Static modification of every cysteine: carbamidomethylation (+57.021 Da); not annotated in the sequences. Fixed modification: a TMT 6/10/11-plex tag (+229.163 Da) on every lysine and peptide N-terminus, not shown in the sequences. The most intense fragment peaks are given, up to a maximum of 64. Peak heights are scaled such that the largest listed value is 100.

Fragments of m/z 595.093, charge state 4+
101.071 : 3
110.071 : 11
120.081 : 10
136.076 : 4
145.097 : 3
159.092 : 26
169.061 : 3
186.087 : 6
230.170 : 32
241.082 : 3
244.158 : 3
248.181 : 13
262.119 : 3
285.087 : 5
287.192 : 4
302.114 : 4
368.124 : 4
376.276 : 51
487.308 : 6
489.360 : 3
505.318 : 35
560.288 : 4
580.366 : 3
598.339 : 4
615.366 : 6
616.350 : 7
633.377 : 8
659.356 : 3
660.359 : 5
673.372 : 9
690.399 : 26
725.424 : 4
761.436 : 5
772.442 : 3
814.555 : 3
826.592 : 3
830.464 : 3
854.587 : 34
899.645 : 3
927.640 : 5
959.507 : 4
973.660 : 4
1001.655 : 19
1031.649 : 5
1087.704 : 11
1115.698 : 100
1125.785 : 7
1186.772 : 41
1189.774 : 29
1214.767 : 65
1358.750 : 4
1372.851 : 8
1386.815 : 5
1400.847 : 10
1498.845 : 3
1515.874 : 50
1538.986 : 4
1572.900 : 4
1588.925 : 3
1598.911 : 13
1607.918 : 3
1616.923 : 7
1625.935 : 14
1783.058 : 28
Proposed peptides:
1. GPIKFNVWDTAGQEK 0.99
Modifications: only the fixed ones
Elemental formula: C101[13C]12H176N23[15N]3O29
Theoretical neutral mass: 2376.3410 Da
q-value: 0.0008
Protein: GTP-binding nuclear protein Ran (RAN, P62826)
Position in protein: 57-71
Organism: Homo sapiens
Residues whose order the peaks leave open: P2-K4
Assignments: y1 at 376.276, y2 at 505.318, y3 at 633.377, y4 at 690.399, y5 at 761.436, b1 at 287.192, b4 at 854.587, b5 at 1001.655, b6 at 1115.698, b7 at 1214.767, b8 at 1400.847, b9 at 1515.874, b10 at 1616.923, y2-H2O at 487.308, y2-H2O^2 at 244.158, y3-H2O at 615.366, y3-NH3 at 616.350, y4-NH3 at 673.372, y7-H2O at 959.507, b9-NH3 at 1498.845, b10-H2O at 1598.911, a4 at 826.592, a5 at 973.660, a6 at 1087.704, a7 at 1186.772, a8 at 1372.851, a10 at 1588.925, int. GQ at 186.087, int. FN at 262.119, int. WD at 302.114, imm(Q) at 101.071, imm(F) at 120.081, imm(W) at 159.092, intact tag at 230.170

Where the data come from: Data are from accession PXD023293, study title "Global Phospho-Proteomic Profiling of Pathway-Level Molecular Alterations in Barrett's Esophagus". The sample was sourced from Homo sapiens. Recorded for this sample: material: esophageal biopsy; multiplexed: Barrett's esophagus, paired adjacent normal and non-Barrett's control biopsies. The protease used was trypsin. Analysis was carried out on Q Exactive HF-X. The software merged each recognised isotope cluster into one peak at charge 1.